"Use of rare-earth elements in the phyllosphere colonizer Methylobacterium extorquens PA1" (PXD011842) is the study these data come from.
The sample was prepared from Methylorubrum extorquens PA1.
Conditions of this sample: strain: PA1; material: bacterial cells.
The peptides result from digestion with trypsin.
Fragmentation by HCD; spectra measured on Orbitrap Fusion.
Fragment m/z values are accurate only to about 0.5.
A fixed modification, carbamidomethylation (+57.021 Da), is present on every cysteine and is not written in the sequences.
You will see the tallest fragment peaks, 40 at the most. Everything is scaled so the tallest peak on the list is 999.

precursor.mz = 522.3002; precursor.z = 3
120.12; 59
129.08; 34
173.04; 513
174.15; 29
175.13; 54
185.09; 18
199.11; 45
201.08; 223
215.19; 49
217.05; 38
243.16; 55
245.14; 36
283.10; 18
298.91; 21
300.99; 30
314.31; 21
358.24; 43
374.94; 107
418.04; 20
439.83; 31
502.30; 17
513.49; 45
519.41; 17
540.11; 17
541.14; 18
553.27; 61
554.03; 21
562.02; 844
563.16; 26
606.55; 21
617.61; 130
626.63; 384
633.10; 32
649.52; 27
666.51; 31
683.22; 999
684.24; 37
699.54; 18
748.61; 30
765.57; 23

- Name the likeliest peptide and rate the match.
  SLIEPFLVFSTRR [0.99]

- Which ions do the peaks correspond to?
  m/z 175.13: y1
m/z 666.51: y5
m/z 765.57: y6
m/z 439.83: y7++
m/z 513.49: y8++
m/z 562.02: y9++
m/z 626.63: y10++
m/z 683.22: y11++
m/z 201.08: b2
m/z 314.31: b3
m/z 173.04: a2
m/z 374.94: y9+++ or y6-NH3++
m/z 617.61: y10-H2O++ or b11++
m/z 120.12: immonium F

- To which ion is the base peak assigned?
  m/z: 683.22 | Ion: y11++ | Description: the last 11 residues (IEPFLVFSTRR), charge 2+